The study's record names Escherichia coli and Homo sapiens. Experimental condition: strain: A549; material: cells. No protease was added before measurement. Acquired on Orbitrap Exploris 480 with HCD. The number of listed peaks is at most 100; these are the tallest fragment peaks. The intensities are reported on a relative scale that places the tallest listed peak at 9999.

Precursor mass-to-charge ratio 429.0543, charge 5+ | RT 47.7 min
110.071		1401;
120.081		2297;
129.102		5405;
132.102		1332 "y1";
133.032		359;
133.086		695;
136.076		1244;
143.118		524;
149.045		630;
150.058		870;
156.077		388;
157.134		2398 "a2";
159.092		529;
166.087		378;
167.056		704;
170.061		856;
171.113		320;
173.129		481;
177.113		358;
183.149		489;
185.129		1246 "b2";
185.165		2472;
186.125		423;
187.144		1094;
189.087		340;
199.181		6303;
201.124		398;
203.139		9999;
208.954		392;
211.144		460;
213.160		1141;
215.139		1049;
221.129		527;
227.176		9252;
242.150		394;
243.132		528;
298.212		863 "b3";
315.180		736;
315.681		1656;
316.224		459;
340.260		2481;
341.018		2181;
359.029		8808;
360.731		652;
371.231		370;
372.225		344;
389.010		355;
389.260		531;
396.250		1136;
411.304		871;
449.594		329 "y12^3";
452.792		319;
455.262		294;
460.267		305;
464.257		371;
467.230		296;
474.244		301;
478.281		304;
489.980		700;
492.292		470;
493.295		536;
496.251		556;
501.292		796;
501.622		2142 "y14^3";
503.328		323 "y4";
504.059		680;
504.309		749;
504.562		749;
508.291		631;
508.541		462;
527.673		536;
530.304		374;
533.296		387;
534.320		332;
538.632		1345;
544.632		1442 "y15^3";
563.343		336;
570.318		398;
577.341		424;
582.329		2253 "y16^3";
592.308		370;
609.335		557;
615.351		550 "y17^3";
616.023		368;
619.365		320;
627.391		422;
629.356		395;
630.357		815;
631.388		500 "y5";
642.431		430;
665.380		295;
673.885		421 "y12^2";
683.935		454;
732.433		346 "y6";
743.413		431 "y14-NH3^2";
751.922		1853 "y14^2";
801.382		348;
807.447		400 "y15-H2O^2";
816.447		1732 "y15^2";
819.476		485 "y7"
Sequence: ALIVLEGVDRAGKSTQSRKL
Confidence: confident
Mods: none
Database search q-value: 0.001